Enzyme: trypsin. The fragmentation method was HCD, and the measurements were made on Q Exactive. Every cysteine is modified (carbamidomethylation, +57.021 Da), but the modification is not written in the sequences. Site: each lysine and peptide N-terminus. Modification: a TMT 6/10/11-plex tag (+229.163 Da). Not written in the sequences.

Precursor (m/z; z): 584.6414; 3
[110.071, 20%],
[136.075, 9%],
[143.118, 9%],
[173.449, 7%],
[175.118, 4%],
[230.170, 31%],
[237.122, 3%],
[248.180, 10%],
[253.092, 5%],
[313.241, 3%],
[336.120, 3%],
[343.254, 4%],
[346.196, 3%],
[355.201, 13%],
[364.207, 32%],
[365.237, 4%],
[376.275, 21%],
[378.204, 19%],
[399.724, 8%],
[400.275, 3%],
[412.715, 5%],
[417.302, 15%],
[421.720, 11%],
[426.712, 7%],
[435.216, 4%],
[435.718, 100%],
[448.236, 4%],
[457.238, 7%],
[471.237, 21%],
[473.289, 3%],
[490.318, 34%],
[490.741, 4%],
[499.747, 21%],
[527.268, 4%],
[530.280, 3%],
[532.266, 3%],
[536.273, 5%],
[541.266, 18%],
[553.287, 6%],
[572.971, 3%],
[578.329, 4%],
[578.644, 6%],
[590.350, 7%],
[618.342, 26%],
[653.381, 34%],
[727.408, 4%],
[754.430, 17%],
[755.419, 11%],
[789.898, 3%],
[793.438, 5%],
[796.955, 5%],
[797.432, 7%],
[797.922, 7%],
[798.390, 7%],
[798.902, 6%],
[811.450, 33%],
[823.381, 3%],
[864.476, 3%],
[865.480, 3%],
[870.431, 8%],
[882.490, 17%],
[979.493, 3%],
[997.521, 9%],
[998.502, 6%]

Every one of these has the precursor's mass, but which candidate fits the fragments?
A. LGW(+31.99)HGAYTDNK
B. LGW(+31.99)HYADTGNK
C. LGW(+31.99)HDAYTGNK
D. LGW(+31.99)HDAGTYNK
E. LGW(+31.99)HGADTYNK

Final answer: D, LGW(+31.99)HDAGTYNK.

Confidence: highly likely
Ion assignments: {"y1": 376.275, "y2": 490.318, "y3": 653.381, "y4": 754.430, "y5": 811.450, "y6": 882.490, "y7": 997.521, "b1": 343.254, "b2": 400.275, "b3": 618.342, "b4++": 378.204, "b5": 870.431, "b5++": 435.718, "b6++": 471.237, "b7++": 499.747, "y2-NH3": 473.289, "y5-H2O": 793.438, "y6-H2O": 864.476, "b5-H2O++": 426.712, "b7-H2O++": 490.741, "b8-H2O++": 541.266, "a3": 590.350, "internal HD": 253.092, "H immonium": 110.071, "Y immonium": 136.075, "tag ion": 230.170, "y6-H2O iso1": 865.480}